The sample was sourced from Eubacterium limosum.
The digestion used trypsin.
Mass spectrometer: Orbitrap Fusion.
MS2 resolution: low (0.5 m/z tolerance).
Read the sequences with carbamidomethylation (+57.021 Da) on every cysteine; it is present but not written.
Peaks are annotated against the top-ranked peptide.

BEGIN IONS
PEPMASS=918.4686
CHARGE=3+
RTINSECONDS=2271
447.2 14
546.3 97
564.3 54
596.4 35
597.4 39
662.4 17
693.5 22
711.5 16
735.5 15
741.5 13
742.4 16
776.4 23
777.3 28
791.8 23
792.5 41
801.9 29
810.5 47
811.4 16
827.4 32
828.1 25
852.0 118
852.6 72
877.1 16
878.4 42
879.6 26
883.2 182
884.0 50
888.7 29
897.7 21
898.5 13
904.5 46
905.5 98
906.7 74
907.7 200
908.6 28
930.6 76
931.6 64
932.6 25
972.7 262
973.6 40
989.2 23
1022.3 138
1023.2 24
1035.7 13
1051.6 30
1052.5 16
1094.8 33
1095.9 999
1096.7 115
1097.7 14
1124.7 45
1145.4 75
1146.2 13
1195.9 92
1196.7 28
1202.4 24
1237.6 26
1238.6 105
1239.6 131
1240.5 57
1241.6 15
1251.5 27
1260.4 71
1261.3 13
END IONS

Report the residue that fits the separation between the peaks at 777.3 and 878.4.
Observed 101.1, residue mass 101.0, matched to threonine (T).

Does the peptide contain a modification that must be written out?
The answer is no.

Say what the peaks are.
  777.3 y6
  878.4 y7 +T
  852.0 y14^2
  972.7 y16^2 +LQ
  1022.3 y17^2 +V
  1095.9 y18^2 +F
  1145.4 y19^2 +V
  1195.9 y20^2 +T
  1260.4 y21^2 +E
  564.3 b5
  810.5 b7 +FV
  1051.6 b9 +LQ
  989.2 b17^2
  1239.6 b21^2
  546.3 b5-H2O
  792.5 b7-H2O
  905.5 b8-H2O
  811.4 b7 13C
  879.6 y7 13C
  1052.5 b9 13C

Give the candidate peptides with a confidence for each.
AYETVFVLQPELEKEVTDSWIEK - high, 99%

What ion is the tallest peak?
The peak at m/z 1095.9 is the ion y18^2, which here means the last 18 residues (FVLQPELEKEVTDSWIEK), charge 2+.

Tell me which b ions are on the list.
b5, b7, b9, b17 and b21.